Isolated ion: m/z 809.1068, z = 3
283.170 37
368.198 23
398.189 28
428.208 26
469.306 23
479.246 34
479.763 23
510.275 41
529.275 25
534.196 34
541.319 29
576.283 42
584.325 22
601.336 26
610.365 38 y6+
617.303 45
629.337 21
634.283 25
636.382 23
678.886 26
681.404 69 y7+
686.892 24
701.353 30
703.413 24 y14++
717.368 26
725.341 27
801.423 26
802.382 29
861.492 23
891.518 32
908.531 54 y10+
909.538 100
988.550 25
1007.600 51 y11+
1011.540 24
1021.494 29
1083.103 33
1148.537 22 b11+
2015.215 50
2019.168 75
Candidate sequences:
- DFTPAAQAAFQK(+43.01)VVAGVAAALAHK [0.40]

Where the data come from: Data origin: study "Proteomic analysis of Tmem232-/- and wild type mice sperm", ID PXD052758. Sampled organism(s): Mus musculus. Recorded for this sample: material: sperm from caudal epididymis; time: 8 weeks old; multiplexed genotypes: Tmem232 knockout and wild type. Enzymatic digestion was performed using trypsin. Analysis was carried out on timsTOF Pro. Fragment m/z values are singly charged equivalents where a charge could be assigned, and as recorded otherwise.